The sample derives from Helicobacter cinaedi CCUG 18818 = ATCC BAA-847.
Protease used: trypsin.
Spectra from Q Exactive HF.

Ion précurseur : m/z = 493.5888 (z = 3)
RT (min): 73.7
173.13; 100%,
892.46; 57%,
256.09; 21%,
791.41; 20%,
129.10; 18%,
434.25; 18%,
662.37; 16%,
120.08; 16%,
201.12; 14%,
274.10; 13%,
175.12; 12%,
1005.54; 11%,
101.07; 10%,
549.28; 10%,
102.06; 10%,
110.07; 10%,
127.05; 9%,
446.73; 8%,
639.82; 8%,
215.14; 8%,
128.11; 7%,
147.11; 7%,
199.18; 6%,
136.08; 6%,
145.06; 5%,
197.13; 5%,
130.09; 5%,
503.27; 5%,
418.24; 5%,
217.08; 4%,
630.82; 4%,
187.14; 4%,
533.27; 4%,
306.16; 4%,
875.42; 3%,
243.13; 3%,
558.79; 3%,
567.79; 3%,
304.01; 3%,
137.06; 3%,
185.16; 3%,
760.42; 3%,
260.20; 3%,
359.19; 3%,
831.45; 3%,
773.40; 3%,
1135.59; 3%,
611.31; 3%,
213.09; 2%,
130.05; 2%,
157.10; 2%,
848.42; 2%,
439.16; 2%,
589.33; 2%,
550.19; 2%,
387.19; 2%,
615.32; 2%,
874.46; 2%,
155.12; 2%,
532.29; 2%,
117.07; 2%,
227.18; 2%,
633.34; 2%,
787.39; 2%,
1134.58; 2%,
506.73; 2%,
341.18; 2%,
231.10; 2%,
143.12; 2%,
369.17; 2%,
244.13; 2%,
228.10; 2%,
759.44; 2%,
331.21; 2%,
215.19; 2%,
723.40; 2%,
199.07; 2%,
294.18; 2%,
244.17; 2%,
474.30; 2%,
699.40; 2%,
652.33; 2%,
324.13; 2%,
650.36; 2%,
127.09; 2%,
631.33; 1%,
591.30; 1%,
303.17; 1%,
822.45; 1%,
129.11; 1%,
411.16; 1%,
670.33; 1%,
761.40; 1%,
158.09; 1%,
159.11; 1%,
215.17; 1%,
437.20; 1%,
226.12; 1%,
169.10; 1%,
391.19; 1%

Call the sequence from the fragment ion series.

The neutral mass calculated from the precursor m/z 493.5888 and charge 3+ is 1477.745 Da.

y ions read from the C-terminal end; the starting point is water plus a proton (19.018):
y1 175.12: +156.10 = R
y2 306.16: +131.04 = M
y3 434.25: +128.09 = K
y4 549.28: +115.03 = D
y5 662.37: +113.09 = L/I
y6 791.41: +129.04 = E
y7 892.46: +101.05 = T
y8 1005.54: +113.08 = L/I
y9 1134.58: +129.04 = E
From: last y ion; to: whole peptide (MH+); difference: 344.17 = a gap, left open

What the steps support is [344.17]ELTELDKMR; they leave the rest open. L stands for leucine or isoleucine, which have the same mass.

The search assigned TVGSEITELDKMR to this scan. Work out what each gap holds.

344.17: TVGS, 344.170 by calculation
Its calculated mass is 1477.745 Da, and the precursor gives 1477.745.

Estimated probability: 0.99
Matched peaks: 102.06 imm(E); 117.07 int. GS-28; 127.05 int. GS-18; 129.10 int. VG-28; 129.11 imm(R); 145.06 int. GS; 157.10 int. VG; 158.09 y1-17; 173.13 a2; 175.12 y1; 187.14 int. IT-28; 197.13 int. IT-18; 199.07 int. SE-18; 201.12 b2; 213.09 int. TE-18; 215.14 int. IT; 217.08 int. SE; 231.10 int. TE; 243.13 int. EI; 256.09 int. GSE-18; 274.10 int. GSE; 306.16 y2; 387.19 int. GSEI; 434.25 y3; 446.73 y7^2; 503.27 y8^2; 549.28 y4; 558.79 y9-18^2; 567.79 y9^2; 611.31 y10^2; 630.82 y11-18^2; 639.82 y11^2; 662.37 y5; 773.40 y6-18; 791.41 y6; 875.42 y7-17; 892.46 y7; 1005.54 y8; 1134.58 y9